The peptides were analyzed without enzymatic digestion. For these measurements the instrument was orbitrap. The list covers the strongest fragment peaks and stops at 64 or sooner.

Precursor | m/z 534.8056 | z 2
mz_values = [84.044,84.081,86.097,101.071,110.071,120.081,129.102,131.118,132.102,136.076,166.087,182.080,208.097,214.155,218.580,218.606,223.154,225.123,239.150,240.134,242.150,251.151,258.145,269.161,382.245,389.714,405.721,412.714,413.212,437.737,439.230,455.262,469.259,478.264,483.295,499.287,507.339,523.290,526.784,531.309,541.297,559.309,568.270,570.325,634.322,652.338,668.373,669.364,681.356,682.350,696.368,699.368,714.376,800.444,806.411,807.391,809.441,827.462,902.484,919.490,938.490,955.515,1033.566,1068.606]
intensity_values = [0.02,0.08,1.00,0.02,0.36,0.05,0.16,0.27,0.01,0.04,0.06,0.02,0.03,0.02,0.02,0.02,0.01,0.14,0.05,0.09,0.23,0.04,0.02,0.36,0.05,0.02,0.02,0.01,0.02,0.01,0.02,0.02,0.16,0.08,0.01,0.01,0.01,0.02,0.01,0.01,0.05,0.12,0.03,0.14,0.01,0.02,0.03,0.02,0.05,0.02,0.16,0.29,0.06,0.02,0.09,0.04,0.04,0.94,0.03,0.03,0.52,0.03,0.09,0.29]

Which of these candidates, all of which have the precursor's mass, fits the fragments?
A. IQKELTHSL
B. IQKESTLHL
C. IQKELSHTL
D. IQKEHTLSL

Candidate B.

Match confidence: 99%
Ion assignments: y1 (132.10); y2 (269.16); y3 (382.25); y4 (483.30); y5 (570.33); y6 (699.37); y7 (827.46); y8 (955.52); y8^2 (478.26); b2 (242.15); b4 (499.29); b7 (800.44); b8^2 (469.26); y2-H2O (251.15); y6-H2O (681.36); y7-NH3^2 (405.72); y8-NH3 (938.49); b2-NH3 (225.12); a2 (214.16); precursor (1068.61); internal KE-H2O (240.13); internal KE (258.15); internal STLH (439.23); Imm-E-H2O (84.04); Imm-K-NH3 (84.08); Imm-L/I (86.10); Imm-Q (101.07); Imm-H (110.07)